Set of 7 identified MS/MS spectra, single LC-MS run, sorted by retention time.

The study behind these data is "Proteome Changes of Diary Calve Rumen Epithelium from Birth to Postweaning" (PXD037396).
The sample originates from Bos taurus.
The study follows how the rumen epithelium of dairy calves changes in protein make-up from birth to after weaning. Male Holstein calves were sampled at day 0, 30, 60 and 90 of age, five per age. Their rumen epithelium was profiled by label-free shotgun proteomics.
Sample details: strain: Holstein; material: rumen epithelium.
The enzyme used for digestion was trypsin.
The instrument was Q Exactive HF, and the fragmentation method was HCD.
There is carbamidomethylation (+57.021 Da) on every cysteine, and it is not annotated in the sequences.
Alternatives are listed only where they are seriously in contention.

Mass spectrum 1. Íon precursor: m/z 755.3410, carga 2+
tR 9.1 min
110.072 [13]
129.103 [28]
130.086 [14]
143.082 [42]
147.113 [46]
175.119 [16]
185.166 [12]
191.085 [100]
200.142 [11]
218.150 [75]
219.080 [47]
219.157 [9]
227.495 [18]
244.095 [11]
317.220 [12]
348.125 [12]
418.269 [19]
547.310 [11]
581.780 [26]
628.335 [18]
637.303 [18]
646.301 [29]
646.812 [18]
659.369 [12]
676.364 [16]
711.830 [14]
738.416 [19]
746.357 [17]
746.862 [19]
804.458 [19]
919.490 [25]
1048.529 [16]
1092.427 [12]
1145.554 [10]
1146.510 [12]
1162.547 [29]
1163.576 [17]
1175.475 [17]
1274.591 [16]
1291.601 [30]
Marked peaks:
147.113	y1 +K
218.150	y2 +A
317.220	y3 +V
418.269	y4 +T
547.310	y5 +E
676.364	y6 +E
804.458	y7 +K
919.490	y8 +D
1048.529	y9 +E
1162.547	y10 +N
581.780	y10^2
1291.601	y11 +E
646.301	y11^2
711.830	y12^2 +M
219.080	b2 +SM
348.125	b3 +E
1092.427	b9
129.103	y1-H2O
130.086	y1-NH3
200.142	y2-H2O
1145.554	y10-NH3
1274.591	y11-NH3
637.303	y11-H2O^2
1175.475	b10-H2O
191.085	a2
244.095	internal EN
Proposed peptides:
1. SMENEDKEETVAK (99%)
Modified residues: none
Chemical formula: C60H100N16O27S
Bonds covered: 12 of 12
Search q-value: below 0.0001

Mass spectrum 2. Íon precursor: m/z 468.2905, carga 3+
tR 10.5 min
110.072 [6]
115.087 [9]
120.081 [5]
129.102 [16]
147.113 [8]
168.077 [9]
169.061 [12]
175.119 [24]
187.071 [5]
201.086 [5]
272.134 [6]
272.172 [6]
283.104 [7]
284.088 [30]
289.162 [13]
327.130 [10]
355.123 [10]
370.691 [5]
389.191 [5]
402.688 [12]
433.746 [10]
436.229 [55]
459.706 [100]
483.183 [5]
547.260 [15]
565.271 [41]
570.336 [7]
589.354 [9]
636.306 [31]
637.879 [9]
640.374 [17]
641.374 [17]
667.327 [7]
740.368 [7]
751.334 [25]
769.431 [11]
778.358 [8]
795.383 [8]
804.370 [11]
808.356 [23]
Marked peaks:
175.119	y1 +R
272.172	y2 +P
640.374	y6
589.354	y11^2
637.879	y12^2 +P
Proposed peptides:
1. KPPLAQKPTVAPR (90%)
Modified residues: none
Chemical formula: C64H111N19O16
Bonds covered: 5 of 12
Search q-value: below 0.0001

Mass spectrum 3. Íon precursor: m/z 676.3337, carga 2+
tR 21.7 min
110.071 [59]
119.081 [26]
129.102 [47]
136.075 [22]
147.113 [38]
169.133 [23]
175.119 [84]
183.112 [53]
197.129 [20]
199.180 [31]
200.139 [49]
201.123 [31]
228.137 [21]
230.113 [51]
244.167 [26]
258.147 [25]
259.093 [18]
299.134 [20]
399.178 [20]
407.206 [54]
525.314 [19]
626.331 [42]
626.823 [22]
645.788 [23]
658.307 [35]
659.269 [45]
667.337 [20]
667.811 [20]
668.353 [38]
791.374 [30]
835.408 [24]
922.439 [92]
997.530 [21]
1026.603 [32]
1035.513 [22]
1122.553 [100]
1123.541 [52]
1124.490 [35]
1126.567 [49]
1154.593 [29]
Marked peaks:
175.119	y1 +R
835.408	y7
922.439	y8 +S
1035.513	y9 +I
1122.553	y10 +S
230.113	b2 +TQ
299.134	b3-H2O
Proposed peptides:
1. TQSISSNTNMLR (90%)
Modified residues: none
Chemical formula: C53H94N18O21S
Bonds covered: 5 of 11
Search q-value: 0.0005

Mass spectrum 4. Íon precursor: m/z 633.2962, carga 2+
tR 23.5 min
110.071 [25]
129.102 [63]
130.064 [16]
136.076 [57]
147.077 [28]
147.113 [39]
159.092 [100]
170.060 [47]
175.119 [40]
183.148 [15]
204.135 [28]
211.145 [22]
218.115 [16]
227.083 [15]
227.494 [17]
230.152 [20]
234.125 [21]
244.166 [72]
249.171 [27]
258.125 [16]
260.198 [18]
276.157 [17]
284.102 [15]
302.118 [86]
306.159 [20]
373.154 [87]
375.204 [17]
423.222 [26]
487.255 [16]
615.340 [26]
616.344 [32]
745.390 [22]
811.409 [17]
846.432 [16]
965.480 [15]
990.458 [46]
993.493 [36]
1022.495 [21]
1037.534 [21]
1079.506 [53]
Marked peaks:
147.113	y1 +K
204.135	y2 +G
616.344	y6
745.390	y7 +E
965.480	y9 +GY
1022.495	y10 +G
1079.506	y11 +G
129.102	y1-H2O
136.076	imm Y
159.092	imm W
Proposed peptides:
1. WGGGYEGQNLGK (99%)
Modified residues: none
Chemical formula: C56H80N16O18
Bonds covered: 7 of 11
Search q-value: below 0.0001

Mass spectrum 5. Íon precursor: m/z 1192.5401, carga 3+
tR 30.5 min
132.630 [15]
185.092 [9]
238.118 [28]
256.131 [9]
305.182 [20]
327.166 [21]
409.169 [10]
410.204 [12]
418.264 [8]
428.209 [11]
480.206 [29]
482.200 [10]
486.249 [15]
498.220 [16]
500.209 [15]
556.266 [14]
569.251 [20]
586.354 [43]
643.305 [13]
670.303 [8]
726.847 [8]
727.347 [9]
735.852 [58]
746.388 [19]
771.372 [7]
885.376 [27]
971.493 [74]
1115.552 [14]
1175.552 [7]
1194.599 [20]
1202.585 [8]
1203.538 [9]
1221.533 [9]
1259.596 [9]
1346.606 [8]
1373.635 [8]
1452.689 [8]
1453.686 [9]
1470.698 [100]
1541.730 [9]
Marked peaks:
305.182	y3 +GTK
418.264	y4 +L
586.354	y6 +PA
746.388	y7 +C
971.493	y10 +PGA
486.249	y10^2
1115.552	y12 +GS
1202.585	y13 +S
1259.596	y14 +G
1373.635	y16 +GG
1470.698	y17 +P
735.852	y17^2
1541.730	y18 +A
771.372	y18^2
498.220	b5
569.251	b6 +A
670.303	b7 +T
1452.689	y17-H2O
726.847	y17-H2O^2
727.347	y17-NH3^2
409.169	b4-H2O
480.206	b5-H2O
185.092	internal PS
238.118	internal PSA-H2O
256.131	internal PSA
327.166	internal PSAA
1453.686	y17-H2O M+1
Proposed peptides:
1. (ac)-AEPSAATQSPSVSSSSSGAESSAPGGGSGSPGACPALGTK (90%)
Modified residues: acetylation on the N-terminus
Chemical formula: C143H231N43O62S
Bonds covered: 14 of 39
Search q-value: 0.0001

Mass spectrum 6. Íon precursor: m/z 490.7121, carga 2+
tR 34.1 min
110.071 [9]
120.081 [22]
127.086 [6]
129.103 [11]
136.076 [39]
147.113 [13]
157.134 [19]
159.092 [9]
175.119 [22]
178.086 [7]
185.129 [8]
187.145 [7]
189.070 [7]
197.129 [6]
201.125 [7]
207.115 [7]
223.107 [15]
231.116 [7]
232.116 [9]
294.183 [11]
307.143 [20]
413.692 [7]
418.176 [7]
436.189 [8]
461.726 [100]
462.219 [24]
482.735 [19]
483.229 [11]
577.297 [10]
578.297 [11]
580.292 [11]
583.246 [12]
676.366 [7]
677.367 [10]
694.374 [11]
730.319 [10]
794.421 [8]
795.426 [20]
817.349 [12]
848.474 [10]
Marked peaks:
147.113	y1 +K
307.143	y2 +C
436.189	y3 +E
583.246	y4 +F
730.319	y5 +F
817.349	y6 +S
129.103	y1-H2O
418.176	y3-H2O
223.107	a2
120.081	imm F
136.076	imm Y
Proposed peptides:
1. YSFFECK (99%)
Modified residues: only the fixed ones
Chemical formula: C46H61N9O13S
Bonds covered: 6 of 6
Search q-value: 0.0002

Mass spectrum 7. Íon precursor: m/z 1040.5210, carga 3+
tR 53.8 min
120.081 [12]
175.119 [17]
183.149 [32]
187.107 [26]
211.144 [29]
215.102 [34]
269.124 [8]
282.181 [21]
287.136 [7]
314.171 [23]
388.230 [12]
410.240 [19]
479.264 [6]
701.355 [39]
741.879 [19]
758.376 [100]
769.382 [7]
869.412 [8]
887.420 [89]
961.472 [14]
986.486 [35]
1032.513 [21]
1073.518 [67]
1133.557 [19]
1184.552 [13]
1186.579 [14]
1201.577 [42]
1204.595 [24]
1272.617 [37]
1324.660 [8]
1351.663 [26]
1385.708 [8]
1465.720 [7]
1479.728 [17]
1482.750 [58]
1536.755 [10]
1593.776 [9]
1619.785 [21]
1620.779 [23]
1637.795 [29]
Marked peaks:
175.119	y1 +R
388.230	y3 +NV
701.355	y6 +PSE
758.376	y7 +G
887.420	y8 +E
986.486	y9 +V
1073.518	y10 +S
1201.577	y11 +Q
1272.617	y12 +A
1385.708	y13 +L
1482.750	y14 +P
741.879	y14^2
215.102	b2 +DV
314.171	b3 +V
961.472	b8
1032.513	b9 +A
1133.557	b10 +T
1204.595	b11 +A
1351.663	b12 +F
1479.728	b13 +Q
1536.755	b14 +G
1637.795	b15 +T
869.412	y8-H2O
1184.552	y11-NH3
1465.720	y14-NH3
1186.579	b11-H2O
1619.785	b15-H2O
1620.779	b15-NH3
187.107	a2
183.149	internal PL-CO
211.144	internal PL
269.124	internal QGT-H2O
282.181	internal PLA
287.136	internal QGT
410.240	internal PLAQ
120.081	imm F
Proposed peptides:
1. DVVFSYLHATAFQGTPLAQSVEGPSENVR (99%)
Modified residues: none
Chemical formula: C139H211N37O45
Bonds covered: 20 of 28
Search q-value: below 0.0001